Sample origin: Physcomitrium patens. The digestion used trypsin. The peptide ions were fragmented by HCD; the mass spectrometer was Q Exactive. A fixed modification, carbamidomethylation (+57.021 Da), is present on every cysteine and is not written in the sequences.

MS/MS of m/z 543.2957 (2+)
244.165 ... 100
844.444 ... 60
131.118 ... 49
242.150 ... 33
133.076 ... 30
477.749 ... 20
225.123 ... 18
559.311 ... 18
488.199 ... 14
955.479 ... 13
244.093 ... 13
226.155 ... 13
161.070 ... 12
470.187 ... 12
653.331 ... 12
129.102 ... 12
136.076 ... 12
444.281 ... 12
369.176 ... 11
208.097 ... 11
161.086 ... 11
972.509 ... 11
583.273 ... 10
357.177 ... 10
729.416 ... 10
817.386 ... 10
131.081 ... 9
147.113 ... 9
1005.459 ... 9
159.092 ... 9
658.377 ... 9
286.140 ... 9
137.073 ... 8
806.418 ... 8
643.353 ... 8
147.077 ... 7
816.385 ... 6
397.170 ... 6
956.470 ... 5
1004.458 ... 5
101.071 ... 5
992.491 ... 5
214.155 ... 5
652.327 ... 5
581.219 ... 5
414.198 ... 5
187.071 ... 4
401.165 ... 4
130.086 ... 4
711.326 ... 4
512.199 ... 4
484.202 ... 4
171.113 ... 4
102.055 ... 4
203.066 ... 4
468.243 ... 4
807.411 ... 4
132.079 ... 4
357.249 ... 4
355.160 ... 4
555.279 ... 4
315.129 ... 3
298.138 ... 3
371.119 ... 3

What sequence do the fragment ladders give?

The 2+ precursor at m/z 543.2957 corresponds to a neutral mass of 1084.577 Da.

y ladder as read from the C-terminus, with water plus a proton (19.018) as the base:
y1 147.113: +128.095 = K
y2 244.165: +97.052 = P
y3 357.249: +113.084 = L/I
y4 444.281: +87.032 = S
y5 559.311: +115.030 = D
y6 658.377: +99.066 = V
y7 729.416: +71.039 = A
y8 844.444: +115.028 = D
y9 972.509: +128.065 = Q
Delta mass, final y ion to intact peptide (MH+): 113.08 = L/I

b-ion ladder, read starting at the N-terminus, from a single proton (1.007):
b2 242.150: +241.143 = a gap that fits L/I + Q (order open)
b3 357.177: +115.027 = D

The match is IQDAVDSIPK (calculated mass 1084.576 Da). The masses do not tell L from I, so that choice is not read from the ladders.

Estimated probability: 99%
What each peak is:
m/z 147.113: y1 +K
m/z 244.165: y2 +P
m/z 357.249: y3 +I
m/z 444.281: y4 +S
m/z 559.311: y5 +D
m/z 658.377: y6 +V
m/z 729.416: y7 +A
m/z 844.444: y8 +D
m/z 972.509: y9 +Q
m/z 242.150: b2 +IQ
m/z 357.177: b3 +D
m/z 129.102: y1-18
m/z 130.086: y1-17
m/z 226.155: y2-18
m/z 955.479: y9-17
m/z 477.749: y9-18^2+
m/z 225.123: b2-17
m/z 711.326: b7-18
m/z 214.155: a2
m/z 171.113: int. AV
m/z 187.071: int. DA
m/z 203.066: int. DS
m/z 244.093: int. QD
m/z 286.140: int. DAV
m/z 315.129: int. QDA
m/z 401.165: int. DAVD
m/z 414.198: int. QDAV
m/z 101.071: immonium Q